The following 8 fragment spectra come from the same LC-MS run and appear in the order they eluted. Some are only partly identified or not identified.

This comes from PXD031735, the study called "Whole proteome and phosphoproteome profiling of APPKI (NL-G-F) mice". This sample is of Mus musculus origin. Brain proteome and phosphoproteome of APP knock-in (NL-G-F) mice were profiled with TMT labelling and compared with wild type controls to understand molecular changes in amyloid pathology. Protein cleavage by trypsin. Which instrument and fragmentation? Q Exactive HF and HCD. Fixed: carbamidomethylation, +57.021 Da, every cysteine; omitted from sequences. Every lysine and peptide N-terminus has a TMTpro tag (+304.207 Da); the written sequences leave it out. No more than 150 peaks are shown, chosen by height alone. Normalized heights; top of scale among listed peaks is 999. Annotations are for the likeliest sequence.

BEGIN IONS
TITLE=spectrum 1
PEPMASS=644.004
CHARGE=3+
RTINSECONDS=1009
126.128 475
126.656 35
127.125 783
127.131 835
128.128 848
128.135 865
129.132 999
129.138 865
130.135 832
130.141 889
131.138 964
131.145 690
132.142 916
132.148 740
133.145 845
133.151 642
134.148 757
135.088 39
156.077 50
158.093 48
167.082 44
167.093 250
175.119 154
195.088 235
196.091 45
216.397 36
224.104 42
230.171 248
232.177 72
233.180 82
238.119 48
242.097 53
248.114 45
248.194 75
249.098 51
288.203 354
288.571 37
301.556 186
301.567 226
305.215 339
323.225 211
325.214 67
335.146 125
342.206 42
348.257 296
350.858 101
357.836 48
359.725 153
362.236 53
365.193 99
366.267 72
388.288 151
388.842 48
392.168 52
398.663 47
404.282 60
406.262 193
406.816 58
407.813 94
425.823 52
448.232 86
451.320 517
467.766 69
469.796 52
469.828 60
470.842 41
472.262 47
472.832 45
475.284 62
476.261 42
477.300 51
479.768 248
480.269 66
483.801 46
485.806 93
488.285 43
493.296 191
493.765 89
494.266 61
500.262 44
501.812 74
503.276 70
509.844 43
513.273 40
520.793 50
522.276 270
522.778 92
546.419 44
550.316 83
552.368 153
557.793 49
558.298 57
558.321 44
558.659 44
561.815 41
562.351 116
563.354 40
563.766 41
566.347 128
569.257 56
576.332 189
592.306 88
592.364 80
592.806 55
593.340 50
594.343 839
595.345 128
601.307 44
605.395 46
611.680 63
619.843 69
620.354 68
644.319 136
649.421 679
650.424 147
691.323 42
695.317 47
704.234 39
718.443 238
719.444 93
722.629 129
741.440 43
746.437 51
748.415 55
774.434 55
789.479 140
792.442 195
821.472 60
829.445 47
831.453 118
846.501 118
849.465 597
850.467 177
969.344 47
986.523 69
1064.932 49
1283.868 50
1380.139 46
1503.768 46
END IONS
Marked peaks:
mz,ion
129.132,reporter
131.138,reporter
132.142,reporter
130.141,reporter
128.135,reporter
129.138,reporter
128.128,reporter
133.145,reporter
594.343,b3
127.131,reporter
130.135,reporter
127.125,reporter
134.148,reporter
132.148,reporter
131.145,reporter
649.421,y3
133.151,reporter
849.465,b6
451.320,y1
126.128,reporter
305.215,cleaved tag
522.276,b8++
167.093,internal-GH-CO
718.443,y4-H3PO4
195.088,internal-GH
792.442,b5
406.262,b1
493.296,b2
576.332,b3-H2O
850.467,b6 M+1
359.725,y4-H3PO4++
552.368,y2
650.424,y3 M+1
789.479,y5-H3PO4
595.345,b3 M+1
566.347,a3
831.453,b6-H2O
846.501,y6-H3PO4
719.444,y4-H3PO4 M+1
522.778,b8++ M+1
493.765,b7++
592.306,b10-H3PO4++
986.523,b7
619.843,y10-H3PO4++
325.214,y3++
475.284,b2-H2O
494.266,b7++ M+1
821.472,a6
558.298,b9++ M+1
774.434,b5-H2O
592.806,b10-H3PO4++ M+1
520.793,y8-H3PO4++
557.793,b9++
196.091,internal-GH M+1
513.273,b8-H2O++
Call: TSTPTGHGAS(ph)PTK
How sure: secure
Could also be: none found
Matched intensity: 76% | Bonds covered: 11 of 12 | Order taken from the database: P4-T5

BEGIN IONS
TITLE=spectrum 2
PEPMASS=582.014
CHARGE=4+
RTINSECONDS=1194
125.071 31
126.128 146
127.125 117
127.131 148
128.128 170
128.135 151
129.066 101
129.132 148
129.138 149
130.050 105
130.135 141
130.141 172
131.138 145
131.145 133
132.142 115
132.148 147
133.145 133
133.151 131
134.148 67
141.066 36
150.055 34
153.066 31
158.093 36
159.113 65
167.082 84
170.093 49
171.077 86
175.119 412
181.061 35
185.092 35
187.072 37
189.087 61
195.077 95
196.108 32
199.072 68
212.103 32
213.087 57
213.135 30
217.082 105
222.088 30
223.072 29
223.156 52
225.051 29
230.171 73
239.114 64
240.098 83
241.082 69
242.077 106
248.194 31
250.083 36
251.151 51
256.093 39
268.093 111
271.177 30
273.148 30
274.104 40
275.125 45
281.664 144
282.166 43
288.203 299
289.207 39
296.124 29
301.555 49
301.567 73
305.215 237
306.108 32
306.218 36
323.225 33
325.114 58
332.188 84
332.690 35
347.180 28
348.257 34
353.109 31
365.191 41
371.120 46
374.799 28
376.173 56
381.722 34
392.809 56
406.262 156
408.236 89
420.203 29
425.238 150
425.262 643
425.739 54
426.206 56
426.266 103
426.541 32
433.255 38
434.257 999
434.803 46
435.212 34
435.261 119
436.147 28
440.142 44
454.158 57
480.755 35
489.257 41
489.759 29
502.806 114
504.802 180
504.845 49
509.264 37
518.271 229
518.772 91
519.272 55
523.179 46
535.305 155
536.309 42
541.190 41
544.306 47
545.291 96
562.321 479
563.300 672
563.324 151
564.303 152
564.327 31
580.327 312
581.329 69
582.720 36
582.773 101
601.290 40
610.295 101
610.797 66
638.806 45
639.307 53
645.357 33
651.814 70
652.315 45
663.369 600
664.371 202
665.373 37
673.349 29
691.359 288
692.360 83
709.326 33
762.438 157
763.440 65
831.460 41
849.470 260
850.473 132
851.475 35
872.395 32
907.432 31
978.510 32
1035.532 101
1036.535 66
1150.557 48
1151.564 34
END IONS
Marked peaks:
mz,ion
434.257,b1
563.300,b2
425.262,y3
663.369,y5
562.321,y4
175.119,y1
288.203,y2
691.359,b3
849.470,y7
305.215,cleaved tag
518.271,y9++
664.371,y5 M+1
130.141,reporter
128.128,reporter
762.438,y6
406.262,a1
535.305,a2
564.303,b2 M+1
563.324,y4 M+1
128.135,reporter
425.238,y7++
129.138,reporter
129.132,reporter
127.131,reporter
132.148,reporter
126.128,reporter
131.138,reporter
281.664,y4++
130.135,reporter
133.145,reporter
131.145,reporter
850.473,y7 M+1
133.151,reporter
435.261,b1 M+1
127.125,reporter
132.142,reporter
217.082,internal-TD
426.266,y3 M+1
1035.532,y9
610.295,y11-H3PO4++
545.291,b2-H2O
518.772,y9++ M+1
408.236,y3-NH3
332.188,y5++
692.360,b3 M+1
199.072,internal-TD-H2O
134.148,reporter
1036.535,y9 M+1
610.797,y11-H3PO4++ M+1
763.440,y6 M+1
239.114,internal-TH
189.087,internal-TD-CO
376.173,internal-THH
519.272,y9++ M+2
425.739,y7++ M+1
223.156,internal-HI-CO
251.151,internal-HI
1150.557,y10
275.125,internal-HH
282.166,y4++ M+1
536.309,a2 M+1
489.257,internal-THHI
831.460,y7-H2O
274.104,internal-GES
256.093,internal-GES-H2O
289.207,y2 M+1
509.264,y9-H2O++
665.373,y5 M+2
187.072,internal-GE
158.093,y1-NH3
306.218,cleaved tag M+1
851.475,y7 M+2
332.690,y5++ M+1
480.755,y8-H2O++
1151.564,y10 M+1
381.722,y6++
645.357,y5-H2O
978.510,y8
907.432,b5
564.327,y4 M+2
271.177,y2-NH3
213.135,y3++
273.148,y4-NH3++
673.349,b3-H2O
Call: EEQTDTS(ph)DGESVTHHIR
How sure: probable
Could also be: EEQTDT(ph)SDGESVTHHIR [outside chance]
Matched intensity: 75% | Bonds covered: 14 of 16 | Order taken from the database: T4-D5, T6-S7

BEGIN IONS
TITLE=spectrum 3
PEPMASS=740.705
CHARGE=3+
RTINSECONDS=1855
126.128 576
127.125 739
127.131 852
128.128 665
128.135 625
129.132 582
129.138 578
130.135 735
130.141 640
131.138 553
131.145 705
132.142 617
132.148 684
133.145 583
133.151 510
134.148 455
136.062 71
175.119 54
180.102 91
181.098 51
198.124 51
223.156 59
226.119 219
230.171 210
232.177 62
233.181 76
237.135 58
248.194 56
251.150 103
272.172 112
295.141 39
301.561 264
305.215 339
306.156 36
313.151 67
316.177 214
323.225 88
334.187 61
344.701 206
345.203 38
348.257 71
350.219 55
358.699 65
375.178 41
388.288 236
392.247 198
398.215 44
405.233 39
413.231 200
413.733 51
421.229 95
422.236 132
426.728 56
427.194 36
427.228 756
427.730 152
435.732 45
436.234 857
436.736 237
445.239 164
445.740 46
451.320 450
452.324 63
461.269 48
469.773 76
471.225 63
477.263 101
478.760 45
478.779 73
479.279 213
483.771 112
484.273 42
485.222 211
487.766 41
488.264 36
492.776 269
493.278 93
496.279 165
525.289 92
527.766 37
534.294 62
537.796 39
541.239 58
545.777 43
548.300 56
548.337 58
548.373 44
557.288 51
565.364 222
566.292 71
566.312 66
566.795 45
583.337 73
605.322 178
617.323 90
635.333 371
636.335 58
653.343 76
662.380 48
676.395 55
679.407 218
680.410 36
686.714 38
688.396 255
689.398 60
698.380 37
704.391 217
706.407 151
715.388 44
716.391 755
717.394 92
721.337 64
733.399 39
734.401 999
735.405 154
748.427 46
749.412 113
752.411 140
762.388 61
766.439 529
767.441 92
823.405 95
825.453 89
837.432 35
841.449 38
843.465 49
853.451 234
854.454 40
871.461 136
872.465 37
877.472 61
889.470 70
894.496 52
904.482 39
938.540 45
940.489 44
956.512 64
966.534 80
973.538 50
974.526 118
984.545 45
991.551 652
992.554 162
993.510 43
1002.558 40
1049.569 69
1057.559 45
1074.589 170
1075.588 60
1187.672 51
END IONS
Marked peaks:
mz,ion
734.401,b5-H3PO4
436.234,b6-H3PO4++
127.131,reporter
127.125,reporter
130.135,reporter
131.145,reporter
132.148,reporter
128.128,reporter
991.551,y6
130.141,reporter
128.135,reporter
132.142,reporter
133.145,reporter
129.132,reporter
129.138,reporter
126.128,reporter
131.138,reporter
766.439,y4
133.151,reporter
134.148,reporter
451.320,y1
635.333,b4-H3PO4
305.215,cleaved tag
492.776,b7-H3PO4++
436.736,b6-H3PO4++ M+1
565.364,y2
226.119,internal-PQ
679.407,y3
479.279,b2
485.222,b6++
392.247,b1
1074.589,y7-CH4SO
496.279,y6++
992.554,y6 M+1
735.405,b5-H3PO4 M+1
871.461,b6-H3PO4
974.526,y6-NH3
749.412,y4-NH3
251.150,internal-HL
493.278,b7-H3PO4++ M+1
767.441,y4 M+1
566.292,b8-H3PO4++
313.151,internal-PQS
566.312,b3
452.324,y1 M+1
877.472,y5-NH3
1075.588,y7-CH4SO M+1
223.156,internal-HL-CO
237.135,internal-VH
541.239,internal-PQSNN
548.337,y2-NH3
636.335,b4-H3PO4 M+1
548.300,b3-H2O
350.219,internal-VHL
894.496,y5
198.124,internal-PQ-CO
1187.672,y8-CH4SO
973.538,y6-H2O
461.269,b2-H2O
662.380,y3-NH3
748.427,y4-H2O
566.795,b8-H3PO4++ M+1
984.545,b7-H3PO4
487.766,y6-NH3++
295.141,internal-PQS-H2O
872.465,b6-H3PO4 M+1
488.264,y6-NH3++ M+1
427.194,internal-PQSN
680.410,y3 M+1
Call: SSSS(ph)VHLM(ox)PQSNNK
How sure: probable
Could also be: none found
Matched intensity: 69% | Bonds covered: 10 of 13 | Order taken from the database: S4-H6, L7-M8

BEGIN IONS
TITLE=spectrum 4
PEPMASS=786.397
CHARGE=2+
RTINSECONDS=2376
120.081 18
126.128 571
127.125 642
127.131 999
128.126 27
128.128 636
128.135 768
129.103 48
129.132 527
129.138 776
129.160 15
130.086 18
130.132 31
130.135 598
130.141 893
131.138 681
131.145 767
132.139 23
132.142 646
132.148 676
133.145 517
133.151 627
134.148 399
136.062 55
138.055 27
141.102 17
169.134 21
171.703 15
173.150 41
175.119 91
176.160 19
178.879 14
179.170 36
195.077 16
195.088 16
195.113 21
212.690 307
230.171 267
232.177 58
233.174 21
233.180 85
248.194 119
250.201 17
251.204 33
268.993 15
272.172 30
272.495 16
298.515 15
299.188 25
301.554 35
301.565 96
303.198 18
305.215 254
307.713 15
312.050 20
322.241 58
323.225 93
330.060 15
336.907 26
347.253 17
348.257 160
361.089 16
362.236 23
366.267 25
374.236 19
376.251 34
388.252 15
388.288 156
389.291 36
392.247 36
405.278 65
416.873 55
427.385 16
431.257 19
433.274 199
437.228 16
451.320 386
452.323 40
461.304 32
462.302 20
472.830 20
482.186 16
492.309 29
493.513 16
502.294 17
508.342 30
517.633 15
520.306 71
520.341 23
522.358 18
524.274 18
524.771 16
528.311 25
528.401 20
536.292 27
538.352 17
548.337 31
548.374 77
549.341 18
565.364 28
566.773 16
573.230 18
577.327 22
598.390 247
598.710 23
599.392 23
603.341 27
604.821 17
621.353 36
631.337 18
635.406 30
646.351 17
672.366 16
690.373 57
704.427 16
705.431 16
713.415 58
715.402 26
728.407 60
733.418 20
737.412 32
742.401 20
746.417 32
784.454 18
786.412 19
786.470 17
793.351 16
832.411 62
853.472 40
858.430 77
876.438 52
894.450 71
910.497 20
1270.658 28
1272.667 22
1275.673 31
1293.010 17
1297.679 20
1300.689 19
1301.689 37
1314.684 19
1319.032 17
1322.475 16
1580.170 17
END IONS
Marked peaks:
mz,ion
127.131,reporter
130.141,reporter
129.138,reporter
128.135,reporter
131.145,reporter
131.138,reporter
132.148,reporter
132.142,reporter
127.125,reporter
128.128,reporter
133.151,reporter
130.135,reporter
126.128,reporter
129.132,reporter
133.145,reporter
134.148,reporter
451.320,y1
305.215,cleaved tag
598.390,y2
433.274,b1
520.306,b2
405.278,a1
713.415,y3
690.373,b4-H3PO4
876.438,b6-H3PO4
452.323,y1 M+1
853.472,y5-H3PO4
621.353,b3
737.412,prec-H3PO4++
130.132,reporter
492.309,a2
128.126,reporter
603.341,b3-H2O
132.139,reporter
599.392,y2 M+1
120.081,imm F
784.454,y4
502.294,b2-H2O
Call: QSTS(ph)ADFK
How sure: probable
Could also be: none found
Matched intensity: 76% | Bonds covered: 7 of 7 | Order taken from the database: none

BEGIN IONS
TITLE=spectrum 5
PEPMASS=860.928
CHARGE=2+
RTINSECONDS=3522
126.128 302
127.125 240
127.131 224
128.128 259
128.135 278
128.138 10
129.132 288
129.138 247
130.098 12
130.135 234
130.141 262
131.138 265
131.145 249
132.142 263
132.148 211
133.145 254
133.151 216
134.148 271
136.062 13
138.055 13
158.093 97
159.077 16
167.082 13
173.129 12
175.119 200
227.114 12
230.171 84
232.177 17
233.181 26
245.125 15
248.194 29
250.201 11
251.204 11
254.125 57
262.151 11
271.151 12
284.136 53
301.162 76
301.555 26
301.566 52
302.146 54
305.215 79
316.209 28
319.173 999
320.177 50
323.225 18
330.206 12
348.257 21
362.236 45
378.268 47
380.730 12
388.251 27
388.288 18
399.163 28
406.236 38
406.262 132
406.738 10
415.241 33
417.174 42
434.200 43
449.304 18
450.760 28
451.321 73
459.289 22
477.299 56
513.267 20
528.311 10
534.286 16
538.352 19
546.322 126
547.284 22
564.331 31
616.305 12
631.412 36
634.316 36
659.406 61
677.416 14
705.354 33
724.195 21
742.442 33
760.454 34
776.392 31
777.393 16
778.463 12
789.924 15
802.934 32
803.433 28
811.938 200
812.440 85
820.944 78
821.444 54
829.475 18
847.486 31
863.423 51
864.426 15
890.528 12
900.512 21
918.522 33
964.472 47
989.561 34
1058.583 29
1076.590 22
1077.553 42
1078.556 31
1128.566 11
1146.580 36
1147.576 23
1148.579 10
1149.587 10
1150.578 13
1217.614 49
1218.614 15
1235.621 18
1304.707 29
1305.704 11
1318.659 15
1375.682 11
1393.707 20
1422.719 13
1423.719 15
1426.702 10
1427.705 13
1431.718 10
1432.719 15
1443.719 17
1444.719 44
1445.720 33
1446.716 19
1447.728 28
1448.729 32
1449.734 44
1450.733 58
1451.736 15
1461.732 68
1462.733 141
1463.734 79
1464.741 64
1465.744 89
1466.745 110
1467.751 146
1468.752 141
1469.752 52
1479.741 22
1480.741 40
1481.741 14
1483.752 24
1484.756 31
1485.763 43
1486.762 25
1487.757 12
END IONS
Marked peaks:
mz,ion
319.173,y3
126.128,reporter
129.132,reporter
128.135,reporter
134.148,reporter
131.138,reporter
132.142,reporter
130.141,reporter
128.128,reporter
133.145,reporter
131.145,reporter
129.138,reporter
127.125,reporter
130.135,reporter
127.131,reporter
133.151,reporter
132.148,reporter
175.119,y1
811.938,prec-H3PO4++
406.262,b1
546.322,b3-H3PO4
158.093,y1-NH3
812.440,prec-H3PO4++ M+1
305.215,cleaved tag
301.162,y3-H2O
659.406,b4-H3PO4
477.299,b2
302.146,y3-NH3
863.423,y9
320.177,y3 M+1
1217.614,y13-H3PO4
964.472,y10
378.268,a1
434.200,y4
1077.553,y11
417.174,y4-NH3
634.316,y6
1146.580,y12-H3PO4
989.561,b8-H3PO4
760.454,b5-H3PO4
705.354,y7
918.522,b7-H3PO4
776.392,y8
1078.556,y11 M+1
847.486,b6-H3PO4
1304.707,b11-H3PO4
1147.576,y12-H3PO4 M+1
459.289,b2-H2O
1076.590,b9-H3PO4
547.284,y5
449.304,a2
777.393,y8 M+1
159.077,internal-SA
864.426,y9 M+1
1218.614,y13-H3PO4 M+1
245.125,y2-NH3
616.305,a3
262.151,y2
1305.704,b11-H3PO4 M+1
1148.579,y12-H3PO4 M+2
1149.587,y12-H3PO4 M+3
128.138,reporter
Call: TAS(ph)LTSAASIDGSR
How sure: secure
Could also be: none found
Matched intensity: 71% | Bonds covered: 13 of 13 | Order taken from the database: none

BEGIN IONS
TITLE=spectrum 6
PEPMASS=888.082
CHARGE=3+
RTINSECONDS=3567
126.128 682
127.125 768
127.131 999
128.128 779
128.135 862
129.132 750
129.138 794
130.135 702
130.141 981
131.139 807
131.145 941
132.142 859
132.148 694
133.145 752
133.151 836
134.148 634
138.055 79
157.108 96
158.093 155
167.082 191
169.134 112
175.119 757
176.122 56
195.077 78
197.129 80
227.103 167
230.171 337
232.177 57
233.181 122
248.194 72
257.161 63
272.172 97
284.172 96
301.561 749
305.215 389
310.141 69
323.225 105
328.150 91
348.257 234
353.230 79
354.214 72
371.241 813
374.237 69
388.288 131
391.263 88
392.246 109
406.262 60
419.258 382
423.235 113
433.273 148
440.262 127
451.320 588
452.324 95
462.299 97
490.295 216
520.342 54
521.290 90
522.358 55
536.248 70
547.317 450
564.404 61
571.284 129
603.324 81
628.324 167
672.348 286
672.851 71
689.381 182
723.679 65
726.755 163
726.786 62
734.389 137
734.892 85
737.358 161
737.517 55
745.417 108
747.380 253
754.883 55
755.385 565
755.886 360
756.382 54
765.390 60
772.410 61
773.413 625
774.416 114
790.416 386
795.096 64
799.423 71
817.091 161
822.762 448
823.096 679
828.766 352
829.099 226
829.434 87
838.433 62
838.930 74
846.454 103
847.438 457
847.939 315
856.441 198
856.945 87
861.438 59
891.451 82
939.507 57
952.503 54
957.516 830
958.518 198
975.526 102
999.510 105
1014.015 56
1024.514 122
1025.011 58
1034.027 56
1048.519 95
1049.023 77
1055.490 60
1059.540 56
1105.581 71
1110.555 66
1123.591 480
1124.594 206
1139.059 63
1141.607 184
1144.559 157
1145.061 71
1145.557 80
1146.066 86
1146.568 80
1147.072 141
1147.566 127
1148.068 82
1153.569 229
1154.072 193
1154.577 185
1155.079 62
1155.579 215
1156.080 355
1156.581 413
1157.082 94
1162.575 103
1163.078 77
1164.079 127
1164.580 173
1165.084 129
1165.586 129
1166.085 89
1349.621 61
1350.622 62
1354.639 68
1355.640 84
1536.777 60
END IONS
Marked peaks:
mz,ion
127.131,reporter
130.141,reporter
131.145,reporter
128.135,reporter
132.142,reporter
133.151,reporter
957.516,y9-H3PO4
371.241,y3
131.139,reporter
129.138,reporter
128.128,reporter
127.125,reporter
175.119,y1
133.145,reporter
129.132,reporter
130.135,reporter
132.148,reporter
126.128,reporter
134.148,reporter
773.413,b5
755.385,b12-H3PO4++
547.317,b3
305.215,cleaved tag
419.258,b1
755.886,b12-H3PO4++ M+1
672.348,b10++
747.380,y7-H3PO4
490.295,b2
958.518,y9-H3PO4 M+1
158.093,y1-NH3
571.284,internal-PETSR
440.262,y4-H3PO4
774.416,b5 M+1
745.417,a5
999.510,b7
462.299,a2
157.108,y1-H2O
328.150,internal-PET
391.263,a1
603.324,y5-H3PO4
353.230,y3-H2O
354.214,y3-NH3
672.851,b10++ M+1
310.141,internal-PET-H2O
257.161,y2-NH3
1055.490,y9
1014.015,b17-H3PO4++
176.122,y1 M+1
756.382,b12-H3PO4++ M+2
Call: NAGPEPETSRPS(ph)PLGSYS(ph)PVR
How sure: favoured
Could also be: NAGPEPETS(ph)RPSPLGSYS(ph)PVR [outside chance]

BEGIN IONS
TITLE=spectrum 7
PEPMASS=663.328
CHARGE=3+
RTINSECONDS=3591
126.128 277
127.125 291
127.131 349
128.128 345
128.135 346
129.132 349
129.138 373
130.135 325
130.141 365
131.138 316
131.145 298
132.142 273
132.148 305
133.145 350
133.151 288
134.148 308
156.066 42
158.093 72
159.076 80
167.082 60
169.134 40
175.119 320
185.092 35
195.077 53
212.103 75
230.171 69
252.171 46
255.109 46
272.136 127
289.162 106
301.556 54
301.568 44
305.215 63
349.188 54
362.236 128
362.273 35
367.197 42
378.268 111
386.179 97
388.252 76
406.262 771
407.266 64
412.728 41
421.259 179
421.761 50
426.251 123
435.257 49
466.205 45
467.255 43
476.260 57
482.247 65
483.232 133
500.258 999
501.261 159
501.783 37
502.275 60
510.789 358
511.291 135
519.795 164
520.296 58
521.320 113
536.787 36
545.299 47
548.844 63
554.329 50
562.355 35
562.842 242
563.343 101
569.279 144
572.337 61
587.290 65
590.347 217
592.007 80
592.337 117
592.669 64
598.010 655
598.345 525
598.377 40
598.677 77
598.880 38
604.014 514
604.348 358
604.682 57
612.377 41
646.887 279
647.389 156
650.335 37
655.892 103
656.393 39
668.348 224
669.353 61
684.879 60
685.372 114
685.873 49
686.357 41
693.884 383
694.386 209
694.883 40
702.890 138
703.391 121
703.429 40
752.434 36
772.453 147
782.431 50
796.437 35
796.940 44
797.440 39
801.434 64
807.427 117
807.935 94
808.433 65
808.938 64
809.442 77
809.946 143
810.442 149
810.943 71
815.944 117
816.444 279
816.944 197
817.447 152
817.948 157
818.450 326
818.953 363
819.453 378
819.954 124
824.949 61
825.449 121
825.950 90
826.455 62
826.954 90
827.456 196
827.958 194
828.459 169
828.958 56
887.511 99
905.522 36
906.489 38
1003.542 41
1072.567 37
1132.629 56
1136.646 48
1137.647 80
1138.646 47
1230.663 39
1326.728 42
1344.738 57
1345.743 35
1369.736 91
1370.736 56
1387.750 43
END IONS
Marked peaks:
mz,ion
500.258,y4
406.262,b1
129.138,reporter
130.141,reporter
510.789,y9-H3PO4++
133.145,reporter
127.131,reporter
129.132,reporter
128.135,reporter
128.128,reporter
130.135,reporter
175.119,y1
131.138,reporter
134.148,reporter
132.148,reporter
131.145,reporter
127.125,reporter
133.151,reporter
126.128,reporter
132.142,reporter
562.842,b8-H3PO4++
668.348,y6-H3PO4
590.347,b3
501.261,y4 M+1
772.453,b5-H3PO4
569.279,y5-H3PO4
511.291,y9-H3PO4++ M+1
483.232,y4-NH3
272.136,y2-NH3
378.268,a1
289.162,y2
563.343,b8-H3PO4++ M+1
386.179,y3-NH3
158.093,y1-NH3
482.247,y4-H2O
407.266,b1 M+1
305.215,cleaved tag
572.337,b3-H2O
669.353,y6-H3PO4 M+1
612.377,b9-H3PO4++
412.728,y7-H3PO4++
703.429,b4
562.355,a3
Call: TPSIS(ph)PVRVS(ph)PNNR
How sure: secure
Could also be: none found
Matched intensity: 47% | Bonds covered: 6 of 13 | Order taken from the database: P2-S3, S5-S10, P11-N12

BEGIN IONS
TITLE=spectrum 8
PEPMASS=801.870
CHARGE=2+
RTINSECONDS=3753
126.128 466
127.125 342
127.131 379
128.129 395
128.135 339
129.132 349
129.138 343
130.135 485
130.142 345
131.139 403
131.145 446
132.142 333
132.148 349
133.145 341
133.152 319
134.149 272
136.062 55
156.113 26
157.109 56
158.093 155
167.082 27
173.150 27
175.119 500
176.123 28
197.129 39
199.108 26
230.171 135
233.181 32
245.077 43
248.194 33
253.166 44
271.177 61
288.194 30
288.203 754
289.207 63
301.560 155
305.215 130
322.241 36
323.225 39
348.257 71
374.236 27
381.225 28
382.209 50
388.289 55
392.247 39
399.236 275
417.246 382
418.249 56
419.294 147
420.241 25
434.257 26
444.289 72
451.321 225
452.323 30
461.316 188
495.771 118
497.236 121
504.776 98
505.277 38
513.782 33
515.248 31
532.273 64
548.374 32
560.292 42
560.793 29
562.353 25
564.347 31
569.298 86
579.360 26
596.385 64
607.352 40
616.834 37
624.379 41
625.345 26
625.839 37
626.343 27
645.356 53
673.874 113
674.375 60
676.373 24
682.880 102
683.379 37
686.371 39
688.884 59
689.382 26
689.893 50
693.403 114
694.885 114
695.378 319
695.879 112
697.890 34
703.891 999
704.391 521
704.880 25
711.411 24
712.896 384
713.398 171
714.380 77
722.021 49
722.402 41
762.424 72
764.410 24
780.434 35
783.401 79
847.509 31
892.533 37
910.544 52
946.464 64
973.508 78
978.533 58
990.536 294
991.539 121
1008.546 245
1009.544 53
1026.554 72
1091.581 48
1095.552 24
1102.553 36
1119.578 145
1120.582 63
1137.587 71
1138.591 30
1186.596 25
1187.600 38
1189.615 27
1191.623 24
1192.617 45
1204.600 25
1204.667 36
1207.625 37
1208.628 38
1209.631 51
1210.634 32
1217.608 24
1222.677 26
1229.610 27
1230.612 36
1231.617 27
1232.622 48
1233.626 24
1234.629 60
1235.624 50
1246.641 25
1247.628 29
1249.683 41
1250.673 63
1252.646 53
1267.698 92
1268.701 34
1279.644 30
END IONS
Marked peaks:
mz,ion
288.203,y2
175.119,y1
130.135,reporter
126.128,reporter
131.145,reporter
131.139,reporter
128.129,reporter
417.246,y3
127.131,reporter
132.148,reporter
129.132,reporter
130.142,reporter
129.138,reporter
127.125,reporter
133.145,reporter
128.135,reporter
132.142,reporter
133.152,reporter
399.236,y3-H2O
134.149,reporter
461.316,b1
158.093,y1-NH3
305.215,cleaved tag
693.403,b3-H3PO4
714.380,y6-H3PO4
532.273,y4
596.385,a2
289.207,y2 M+1
271.177,y2-NH3
157.109,y1-H2O
418.249,y3 M+1
645.356,y5
624.379,b2
607.352,b2-NH3
515.248,y4-NH3
176.123,y1 M+1
Call: RYS(ph)S(ph)LDELR
How sure: secure
Could also be: none found
Matched intensity: 52% | Bonds covered: 7 of 8 | Order taken from the database: none